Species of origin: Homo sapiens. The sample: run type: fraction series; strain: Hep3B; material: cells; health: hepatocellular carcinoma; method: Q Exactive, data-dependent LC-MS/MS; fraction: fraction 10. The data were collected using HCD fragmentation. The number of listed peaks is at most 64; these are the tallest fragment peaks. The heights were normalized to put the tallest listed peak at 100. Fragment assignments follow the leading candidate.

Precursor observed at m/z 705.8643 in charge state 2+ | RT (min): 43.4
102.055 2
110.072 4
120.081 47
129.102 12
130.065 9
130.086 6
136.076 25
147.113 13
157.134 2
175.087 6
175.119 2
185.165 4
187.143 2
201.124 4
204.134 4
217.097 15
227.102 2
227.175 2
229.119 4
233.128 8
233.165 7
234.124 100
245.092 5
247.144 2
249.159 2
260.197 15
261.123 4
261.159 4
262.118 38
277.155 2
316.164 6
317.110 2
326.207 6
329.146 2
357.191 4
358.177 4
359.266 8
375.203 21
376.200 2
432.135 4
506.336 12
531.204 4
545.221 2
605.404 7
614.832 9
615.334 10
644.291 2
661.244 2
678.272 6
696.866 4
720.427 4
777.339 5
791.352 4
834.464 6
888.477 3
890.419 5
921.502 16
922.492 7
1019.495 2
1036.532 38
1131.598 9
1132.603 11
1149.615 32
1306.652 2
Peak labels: {"a2": 234.124, "immonium F": 120.081, "b2": 262.118, "y9": 1036.532, "y10": 1149.615, "b3": 375.203, "y8": 921.502, "y2": 260.197, "y1": 147.113, "y4": 506.336, "y1-H2O": 129.102, "y10-H2O M+1": 1132.603, "y10-H2O": 1131.598, "y3": 359.266, "int FL-CO": 233.165, "y5": 605.404, "y1-NH3": 130.086, "y7": 834.464, "b2-NH3": 245.092, "b3-H2O": 357.191, "int LN[Deamidated]": 229.119, "int LN[Deamidated]-CO": 201.124, "b3-NH3": 358.177, "y6": 720.427, "int N[Deamidated]SND": 432.135, "p-H2O++": 696.866, "int FL": 261.159, "int N[Deamidated]SN": 317.110, "int VF": 247.144, "int NDV": 329.146}
Sequence: NFLN[Deamidated]SNDVFVLK
Conf.: probable
Modified residues: deamidation on N4
Precursor mass error: -3.6 ppm
Intensity explained: 72%
Protein's organism: Homo sapiens